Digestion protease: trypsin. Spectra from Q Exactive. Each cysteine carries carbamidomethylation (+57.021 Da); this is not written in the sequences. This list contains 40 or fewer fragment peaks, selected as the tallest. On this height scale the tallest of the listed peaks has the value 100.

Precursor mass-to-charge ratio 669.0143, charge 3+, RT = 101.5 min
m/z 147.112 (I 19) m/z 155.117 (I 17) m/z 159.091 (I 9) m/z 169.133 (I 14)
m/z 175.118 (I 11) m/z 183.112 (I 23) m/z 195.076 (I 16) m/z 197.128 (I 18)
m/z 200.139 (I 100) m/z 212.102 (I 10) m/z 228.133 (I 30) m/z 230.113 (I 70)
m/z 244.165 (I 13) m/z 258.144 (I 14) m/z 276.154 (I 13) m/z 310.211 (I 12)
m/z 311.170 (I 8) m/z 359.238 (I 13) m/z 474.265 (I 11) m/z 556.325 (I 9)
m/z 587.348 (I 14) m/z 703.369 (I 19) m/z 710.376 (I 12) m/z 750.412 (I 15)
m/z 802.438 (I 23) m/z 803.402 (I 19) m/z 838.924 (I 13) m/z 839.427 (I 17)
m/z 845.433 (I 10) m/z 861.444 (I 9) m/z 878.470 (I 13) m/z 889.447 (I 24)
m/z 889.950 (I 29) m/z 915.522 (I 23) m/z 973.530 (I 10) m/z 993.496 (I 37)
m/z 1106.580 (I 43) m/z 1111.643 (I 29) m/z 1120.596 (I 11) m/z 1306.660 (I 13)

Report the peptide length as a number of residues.
It has 18 residues.

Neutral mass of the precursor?
(m/z − 1.00728) × 3 = 2004.021 Da.

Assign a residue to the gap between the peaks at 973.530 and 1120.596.
The difference is 147.066, which corresponds to phenylalanine (F), residue mass 147.068.

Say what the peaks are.
147.11 = y1; 200.14 = a2; 212.10 = internal TAG-H2O; 228.13 = b2; 230.11 = internal TAG; 258.14 = y2-H2O; 276.15 = y2; 311.17 = b3-H2O; 710.38 = y12++; 803.40 = y14++; 838.92 = y15++; 839.43 = y15++ isotope; 845.43 = y7; 889.45 = y16++; 889.95 = y16++ isotope; 973.53 = y8; 1120.60 = y9; 1306.66 = y11

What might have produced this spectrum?
NLTAGELGEFKDQLNVEK
Confidence: 0.99